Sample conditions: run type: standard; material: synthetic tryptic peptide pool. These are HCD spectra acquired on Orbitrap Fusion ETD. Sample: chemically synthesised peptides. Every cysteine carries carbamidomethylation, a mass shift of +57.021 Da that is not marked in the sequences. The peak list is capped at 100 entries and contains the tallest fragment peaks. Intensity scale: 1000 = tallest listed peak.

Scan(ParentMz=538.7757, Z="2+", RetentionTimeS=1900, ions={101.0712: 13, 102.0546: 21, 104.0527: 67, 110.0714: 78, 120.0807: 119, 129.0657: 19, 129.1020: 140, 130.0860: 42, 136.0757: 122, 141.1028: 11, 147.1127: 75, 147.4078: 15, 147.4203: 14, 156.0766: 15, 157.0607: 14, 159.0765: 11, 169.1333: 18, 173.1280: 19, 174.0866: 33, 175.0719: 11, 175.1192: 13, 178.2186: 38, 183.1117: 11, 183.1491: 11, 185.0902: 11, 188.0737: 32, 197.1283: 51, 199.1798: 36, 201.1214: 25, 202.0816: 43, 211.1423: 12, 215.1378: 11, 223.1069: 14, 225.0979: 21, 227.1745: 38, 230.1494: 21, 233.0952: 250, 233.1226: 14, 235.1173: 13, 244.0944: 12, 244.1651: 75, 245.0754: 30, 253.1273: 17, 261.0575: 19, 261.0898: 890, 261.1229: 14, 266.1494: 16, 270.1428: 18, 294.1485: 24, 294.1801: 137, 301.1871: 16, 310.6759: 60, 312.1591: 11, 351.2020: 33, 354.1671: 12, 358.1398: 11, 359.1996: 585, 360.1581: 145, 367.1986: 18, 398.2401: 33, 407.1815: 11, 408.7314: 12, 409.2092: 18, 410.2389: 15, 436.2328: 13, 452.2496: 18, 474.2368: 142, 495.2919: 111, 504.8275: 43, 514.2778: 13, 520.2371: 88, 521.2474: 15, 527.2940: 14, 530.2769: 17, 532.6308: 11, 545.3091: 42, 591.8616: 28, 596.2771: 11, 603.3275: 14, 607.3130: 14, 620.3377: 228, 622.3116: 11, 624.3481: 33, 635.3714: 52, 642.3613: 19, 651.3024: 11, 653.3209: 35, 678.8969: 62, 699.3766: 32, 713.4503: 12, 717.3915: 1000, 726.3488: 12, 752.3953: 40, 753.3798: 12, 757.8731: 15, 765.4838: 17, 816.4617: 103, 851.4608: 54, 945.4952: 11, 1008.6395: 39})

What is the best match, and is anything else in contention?
MEVPPATKFG (confidence 99%)

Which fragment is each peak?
{"y(2)": 223.11, "y(3)": 351.20, "y(4)": 452.25, "y(6)": 620.34, "y(6)^2+": 310.68, "y(7)": 717.39, "y(7)^2+": 359.20, "y(8)": 816.46, "y(8)^2+": 408.73, "y(9)": 945.50, "b(2)": 261.09, "b(3)": 360.16, "b(7)": 726.35, "y(7)-H2O": 699.38, "a(2)": 233.10, "internal VP-CO": 169.13, "internal VP": 197.13, "internal TK": 230.15, "internal PPA": 266.15, "internal PAT": 270.14, "internal VPP": 294.18, "internal ATK": 301.19, "internal PPAT": 367.20, "internal PATK": 398.24, "internal PPATK": 495.29, "internal PATKF": 545.31, "internal PPATKF": 642.36, "Imm-E": 102.05, "Imm-M": 104.05, "Imm-F": 120.08}

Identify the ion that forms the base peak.
The identity of the m/z 717.3915 peak is y(7): the last 7 residues (PPATKFG), charge 1+.

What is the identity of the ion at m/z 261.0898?
The peak at m/z 261.0898 is b(2): the first 2 residues (ME), charge 1+.